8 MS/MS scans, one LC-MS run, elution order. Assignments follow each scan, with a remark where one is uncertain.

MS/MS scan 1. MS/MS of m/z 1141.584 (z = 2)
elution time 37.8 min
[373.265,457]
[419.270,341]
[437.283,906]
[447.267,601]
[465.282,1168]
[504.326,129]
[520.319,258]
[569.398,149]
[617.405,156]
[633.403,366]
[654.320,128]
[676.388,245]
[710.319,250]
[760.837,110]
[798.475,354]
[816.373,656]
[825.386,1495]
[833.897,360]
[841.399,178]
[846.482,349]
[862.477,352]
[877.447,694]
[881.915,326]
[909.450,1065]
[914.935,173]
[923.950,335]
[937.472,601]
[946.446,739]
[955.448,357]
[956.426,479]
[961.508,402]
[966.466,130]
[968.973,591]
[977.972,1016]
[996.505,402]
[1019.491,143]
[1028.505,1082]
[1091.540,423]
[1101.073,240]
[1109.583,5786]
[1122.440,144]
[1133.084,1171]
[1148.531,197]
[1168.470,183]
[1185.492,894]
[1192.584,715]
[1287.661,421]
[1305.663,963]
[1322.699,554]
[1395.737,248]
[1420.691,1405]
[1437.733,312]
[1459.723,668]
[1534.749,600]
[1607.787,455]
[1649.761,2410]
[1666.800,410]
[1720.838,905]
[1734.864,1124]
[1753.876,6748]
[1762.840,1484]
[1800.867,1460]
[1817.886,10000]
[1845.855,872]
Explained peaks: none made
Peptide call: not identified

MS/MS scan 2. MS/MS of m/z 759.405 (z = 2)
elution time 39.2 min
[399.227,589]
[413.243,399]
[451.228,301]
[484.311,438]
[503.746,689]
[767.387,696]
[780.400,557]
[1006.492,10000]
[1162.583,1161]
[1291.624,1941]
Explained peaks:
m/z 399.227: int(IEGV)
m/z 413.243: b4
m/z 451.228: y3
m/z 503.746: y8++
m/z 780.400: y6
m/z 1006.492: y8
m/z 1162.583: y10
m/z 1291.624: y11
Peptide call: LIEGVPETLDM[Dioxidation]LR (0.85)

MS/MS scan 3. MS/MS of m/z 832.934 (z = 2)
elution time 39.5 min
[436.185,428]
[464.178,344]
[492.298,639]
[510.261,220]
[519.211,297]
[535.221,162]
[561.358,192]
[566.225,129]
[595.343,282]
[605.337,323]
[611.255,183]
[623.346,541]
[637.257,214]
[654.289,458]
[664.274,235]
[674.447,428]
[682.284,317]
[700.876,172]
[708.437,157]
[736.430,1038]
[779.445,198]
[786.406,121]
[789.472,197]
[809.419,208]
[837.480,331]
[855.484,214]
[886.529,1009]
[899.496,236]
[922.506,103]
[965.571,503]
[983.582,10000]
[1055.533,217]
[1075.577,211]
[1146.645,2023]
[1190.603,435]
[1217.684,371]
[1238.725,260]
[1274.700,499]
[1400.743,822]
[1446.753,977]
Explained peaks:
m/z 492.298: y9++
m/z 510.261: int(PPDLS)
m/z 561.358: y5
m/z 623.346: int(PPDLSL)
m/z 654.289: a7
m/z 664.274: b7-H2O
m/z 674.447: y6
m/z 682.284: b7
m/z 789.472: y7
m/z 886.529: y8
m/z 965.571: y9-H2O
m/z 983.582: y9
m/z 1146.645: y10
m/z 1217.684: y11
m/z 1274.700: y12
m/z 1446.753: y14
Peptide call: FAN[Deamidated]GGAYPPDLSLITK (0.95)

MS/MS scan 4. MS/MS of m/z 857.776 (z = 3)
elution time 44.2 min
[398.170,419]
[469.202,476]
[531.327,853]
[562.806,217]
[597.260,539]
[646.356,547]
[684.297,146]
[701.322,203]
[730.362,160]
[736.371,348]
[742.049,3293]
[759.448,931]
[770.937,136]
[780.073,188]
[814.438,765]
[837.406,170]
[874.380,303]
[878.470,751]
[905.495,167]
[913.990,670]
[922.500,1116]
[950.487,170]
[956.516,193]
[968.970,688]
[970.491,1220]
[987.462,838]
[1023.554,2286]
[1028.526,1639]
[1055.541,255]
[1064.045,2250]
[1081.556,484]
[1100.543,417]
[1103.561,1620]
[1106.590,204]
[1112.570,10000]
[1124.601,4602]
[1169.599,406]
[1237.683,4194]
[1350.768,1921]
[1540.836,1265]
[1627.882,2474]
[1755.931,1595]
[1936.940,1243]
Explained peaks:
m/z 398.170: int(PADN)
m/z 531.327: y4
m/z 562.806: y9++
m/z 646.356: y5
m/z 742.049: y19+++
m/z 814.438: y13++
m/z 878.470: y14++
m/z 913.990: y15++
m/z 922.500: y7
m/z 1023.554: y8
m/z 1028.526: y17++
m/z 1064.045: y18++
m/z 1103.561: y19-H2O++
m/z 1106.590: y9-H2O
m/z 1112.570: y19++
m/z 1124.601: y9
m/z 1237.683: y10
m/z 1350.768: y11
m/z 1540.836: y12
m/z 1627.882: y13
m/z 1755.931: y14
Peptide call: FSLPADNAQSW[Trp->Kynurenin]LLTTYLDKDIR (0.90)

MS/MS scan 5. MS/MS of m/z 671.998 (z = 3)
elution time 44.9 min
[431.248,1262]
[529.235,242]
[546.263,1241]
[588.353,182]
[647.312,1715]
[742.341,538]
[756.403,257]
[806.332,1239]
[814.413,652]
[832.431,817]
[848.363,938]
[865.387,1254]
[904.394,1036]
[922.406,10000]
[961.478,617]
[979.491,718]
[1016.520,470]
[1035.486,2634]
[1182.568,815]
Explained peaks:
m/z 529.235: y4-NH3
m/z 546.263: y4
m/z 647.312: y5
m/z 814.413: b9-H2O
m/z 832.431: b9
m/z 848.363: y6-NH3
m/z 865.387: y6
m/z 904.394: y7-H2O
m/z 922.406: y7
m/z 961.478: b10-H2O
m/z 979.491: b10
m/z 1035.486: y8
m/z 1182.568: y9
Peptide call: LAGIGGFSEFLGW[Dioxidation]TDQQR (0.40)

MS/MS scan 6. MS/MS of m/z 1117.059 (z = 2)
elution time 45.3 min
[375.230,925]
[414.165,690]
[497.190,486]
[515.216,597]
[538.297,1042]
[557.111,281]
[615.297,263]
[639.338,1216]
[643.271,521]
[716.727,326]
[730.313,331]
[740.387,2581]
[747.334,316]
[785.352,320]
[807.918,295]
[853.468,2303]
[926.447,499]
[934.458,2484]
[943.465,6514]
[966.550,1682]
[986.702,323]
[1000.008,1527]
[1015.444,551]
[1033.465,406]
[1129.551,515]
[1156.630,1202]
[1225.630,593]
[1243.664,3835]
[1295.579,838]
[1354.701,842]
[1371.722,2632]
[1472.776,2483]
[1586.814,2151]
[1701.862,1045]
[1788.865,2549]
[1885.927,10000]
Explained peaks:
m/z 375.230: y3
m/z 414.165: int(PSDN)
m/z 515.216: int(PSDNT)
m/z 538.297: y4
m/z 639.338: y5
m/z 643.271: int(PSDNTQ)
m/z 740.387: y6
m/z 853.468: y7
m/z 934.458: y16-H2O++
m/z 943.465: y16++
m/z 966.550: y8
m/z 1000.008: y17++
m/z 1156.630: y9
m/z 1243.664: y10
m/z 1354.701: y11-NH3
m/z 1371.722: y11
m/z 1472.776: y12
m/z 1586.814: y13
m/z 1701.862: y14
m/z 1788.865: y15
m/z 1885.927: y16
Peptide call: FSLPSDNTQSW[Trp->Kynurenin]LLTTYLDK (0.90)

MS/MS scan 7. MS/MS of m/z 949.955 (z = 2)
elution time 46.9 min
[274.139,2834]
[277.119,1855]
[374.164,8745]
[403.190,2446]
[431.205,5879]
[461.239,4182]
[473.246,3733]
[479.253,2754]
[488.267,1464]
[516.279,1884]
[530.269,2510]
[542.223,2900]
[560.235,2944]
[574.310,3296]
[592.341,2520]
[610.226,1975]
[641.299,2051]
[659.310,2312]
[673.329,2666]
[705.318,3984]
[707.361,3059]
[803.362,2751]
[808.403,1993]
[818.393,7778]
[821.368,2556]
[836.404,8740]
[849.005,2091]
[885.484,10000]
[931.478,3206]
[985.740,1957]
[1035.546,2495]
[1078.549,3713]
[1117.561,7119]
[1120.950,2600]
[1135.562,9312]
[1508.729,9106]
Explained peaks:
m/z 277.119: int(FE)
m/z 461.239: b4-H2O
m/z 473.246: int(PFEV)
m/z 479.253: b4
m/z 592.341: b5
m/z 707.361: b6
m/z 803.362: y8-H2O
m/z 818.393: b7-H2O
m/z 821.368: y8
m/z 836.404: b7
m/z 931.478: b8-H2O
m/z 1078.549: b9
m/z 1117.561: b10-H2O
m/z 1135.562: b10
m/z 1508.729: b13
Peptide call: LTYTLDEIEGPFEVASD (0.90)

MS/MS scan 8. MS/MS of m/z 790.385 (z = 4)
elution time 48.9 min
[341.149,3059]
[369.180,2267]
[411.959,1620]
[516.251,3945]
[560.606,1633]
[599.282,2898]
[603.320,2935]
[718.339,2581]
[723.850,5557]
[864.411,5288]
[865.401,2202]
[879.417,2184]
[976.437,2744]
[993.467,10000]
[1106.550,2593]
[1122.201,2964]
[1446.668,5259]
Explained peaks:
m/z 341.149: int(PNE)
m/z 369.180: b4-H2O
m/z 516.251: b5-H2O
m/z 603.320: y6
m/z 718.339: y7
m/z 723.850: y13++
m/z 864.411: y16-H2O++
m/z 865.401: y8
m/z 976.437: y9-NH3
m/z 993.467: y9
m/z 1106.550: y10
Peptide call: DAVTFPGFVDTVYLDAPNELQFDNGLGDK via the M+1 peak (0.60)

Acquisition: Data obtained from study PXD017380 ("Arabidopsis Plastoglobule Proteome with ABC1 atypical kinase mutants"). In terms of species, the sample is from Arabidopsis thaliana. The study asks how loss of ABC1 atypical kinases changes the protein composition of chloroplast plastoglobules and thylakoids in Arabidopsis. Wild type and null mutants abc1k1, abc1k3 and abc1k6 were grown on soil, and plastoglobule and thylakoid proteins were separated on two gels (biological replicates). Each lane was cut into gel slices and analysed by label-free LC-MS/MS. Conditions of this sample: strain: Col-0; time: 2.5 weeks growth; medium: soil, 16 hour photoperiod. The digest was prepared with trypsin. Recorded on Q Exactive.